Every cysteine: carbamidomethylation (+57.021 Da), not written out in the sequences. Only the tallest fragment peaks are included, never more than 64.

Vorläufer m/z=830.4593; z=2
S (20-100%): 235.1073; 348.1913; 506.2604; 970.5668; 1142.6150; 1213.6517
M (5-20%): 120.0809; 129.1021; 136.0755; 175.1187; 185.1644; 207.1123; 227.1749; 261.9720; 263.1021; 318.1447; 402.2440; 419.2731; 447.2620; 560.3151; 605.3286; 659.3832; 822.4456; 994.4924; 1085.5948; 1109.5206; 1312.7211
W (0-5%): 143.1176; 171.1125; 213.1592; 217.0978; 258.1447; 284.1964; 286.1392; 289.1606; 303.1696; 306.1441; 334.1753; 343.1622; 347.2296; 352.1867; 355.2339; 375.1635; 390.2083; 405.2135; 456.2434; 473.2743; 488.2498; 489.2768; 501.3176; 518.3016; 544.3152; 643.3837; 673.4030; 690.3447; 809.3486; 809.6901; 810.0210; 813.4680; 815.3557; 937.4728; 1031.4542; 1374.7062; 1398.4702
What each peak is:
ion	m/z
y1 +R	175.1187
y3 +NT	390.2083
y4 +V	489.2768
y5 +A	560.3151
y6 +L	673.4030
y9 +PSI	970.5668
y10 +D	1085.5948
y11 +G	1142.6150
y12 +A	1213.6517
y13 +V	1312.7211
b2 +YA	235.1073
b3 +L	348.1913
b4 +V	447.2620
b5 +A	518.3016
b7 +GD	690.3447
b2-H2O	217.0978
a2	207.1123
int. VA-CO	143.1176
int. VA	171.1125
int. LV-CO	185.1644
int. LV	213.1592
int. IL	227.1749
int. ALV	284.1964
int. VAGD	343.1622
int. ALVA	355.2339
Y immonium	136.0755
Interpretation: YALVAGDPSILAVNTR
Probability correct: 99%
Modifications: none
Calculated mass: 1658.8992 Da
Mass error: +2.9 ppm
Cleavages seen: 11 of 15
Measured neutral mass: 1658.904 Da
Order not shown by the fragments: Y1-A2, P8-I10, N14-T15

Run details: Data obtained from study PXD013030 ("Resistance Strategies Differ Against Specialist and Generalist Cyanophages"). Conditions of this sample: organism: Synechococcus; treatment: uninfected. Digestion was done with trypsin. Tandem mass spectra were obtained on Q Exactive by means of HCD fragmentation.